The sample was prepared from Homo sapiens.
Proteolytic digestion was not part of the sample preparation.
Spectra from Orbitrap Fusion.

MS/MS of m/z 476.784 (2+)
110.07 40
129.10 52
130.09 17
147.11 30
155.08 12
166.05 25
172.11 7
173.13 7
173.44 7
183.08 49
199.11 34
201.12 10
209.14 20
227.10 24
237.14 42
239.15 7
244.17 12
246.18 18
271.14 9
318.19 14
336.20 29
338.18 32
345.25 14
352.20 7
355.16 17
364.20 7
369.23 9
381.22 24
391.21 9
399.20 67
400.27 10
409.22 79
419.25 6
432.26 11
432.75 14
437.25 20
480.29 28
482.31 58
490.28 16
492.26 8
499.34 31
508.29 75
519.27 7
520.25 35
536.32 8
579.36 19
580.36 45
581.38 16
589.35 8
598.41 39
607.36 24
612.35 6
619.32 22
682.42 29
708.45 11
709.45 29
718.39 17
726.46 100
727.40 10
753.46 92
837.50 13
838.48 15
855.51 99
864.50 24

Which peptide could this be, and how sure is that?
1) PEQVVRPK	high

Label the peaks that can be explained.
- y1, 147.11
- y2, 244.17
- y3, 400.27
- y4, 499.34
- y5, 598.41
- y6, 726.46
- y7, 855.51
- b2, 227.10
- b3, 355.16
- y1-18, 129.10
- y1-17, 130.09
- y4-17, 482.31
- y5-17, 581.38
- y7-18, 837.50
- y7-17, 838.48
- y7-18(2+), 419.25
- a2, 199.11

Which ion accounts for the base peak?
The peak at m/z 726.46 is assigned to y6, which represents the last 6 residues (QVVRPK), charge 1+.

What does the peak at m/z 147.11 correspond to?
The peak at m/z 147.11 is assigned to y1, which represents the last residue (K), charge 1+.

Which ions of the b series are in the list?
b2 and b3.

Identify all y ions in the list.
y1, y2, y3, y4, y5, y6 and y7.